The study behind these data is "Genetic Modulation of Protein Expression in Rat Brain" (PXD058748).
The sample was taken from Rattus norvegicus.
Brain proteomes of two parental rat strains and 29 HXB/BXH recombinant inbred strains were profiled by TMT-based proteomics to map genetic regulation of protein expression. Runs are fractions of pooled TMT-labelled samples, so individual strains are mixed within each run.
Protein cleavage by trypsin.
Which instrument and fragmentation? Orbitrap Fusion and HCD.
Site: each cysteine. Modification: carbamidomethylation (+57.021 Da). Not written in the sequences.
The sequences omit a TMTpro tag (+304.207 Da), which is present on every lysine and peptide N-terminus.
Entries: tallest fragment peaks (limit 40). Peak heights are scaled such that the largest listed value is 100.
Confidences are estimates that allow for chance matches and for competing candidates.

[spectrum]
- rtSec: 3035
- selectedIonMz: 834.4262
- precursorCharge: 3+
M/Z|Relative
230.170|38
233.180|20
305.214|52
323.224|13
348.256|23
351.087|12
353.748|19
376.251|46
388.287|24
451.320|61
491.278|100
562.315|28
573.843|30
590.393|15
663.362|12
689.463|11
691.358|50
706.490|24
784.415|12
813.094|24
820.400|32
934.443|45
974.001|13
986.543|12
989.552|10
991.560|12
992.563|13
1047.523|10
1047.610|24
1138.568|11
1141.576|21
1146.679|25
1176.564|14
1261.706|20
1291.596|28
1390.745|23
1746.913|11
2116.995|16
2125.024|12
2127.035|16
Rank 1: ADAEENLEDVM(ox)EEVRK
Probability: 99%
Competing matches: none
Mods: oxidation on M11 | Formula: C92[13C]14H175N23[15N]4O39S | Calculated monoisotopic mass: 2500.2612 Da | Explained intensity: 72% | Cleavages seen: 11 of 15 | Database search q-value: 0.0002 | Source protein: LMBR1 domain containing 2 (Lmbrd2, D3ZUP8) | Location: 238-253 | Species: Rattus norvegicus | Neutral mass: 2500.257 Da | Stretches of unproven order: V10-E13, V14-R15
Interpreted peaks:
* 451.320 = y1
* 706.490 = y3
* 353.748 = y3²⁺
* 663.362 = y8²⁺
* 784.415 = y10²⁺
* 376.251 = b1
* 491.278 = b2
* 562.315 = b3
* 691.358 = b4
* 820.400 = b5
* 934.443 = b6
* 1047.523 = b7
* 1176.564 = b8
* 1291.596 = b9
* 590.393 = y2-NH3
* 689.463 = y3-NH3
* 1047.610 = y6-CH4SO
* 1146.679 = y7-CH4SO
* 1261.706 = y8-CH4SO
* 1390.745 = y9-CH4SO
* 1746.913 = y12-CH4SO
* 348.256 = a1
* 813.094 = precursor-CH4SO³⁺
* 305.214 = tag ion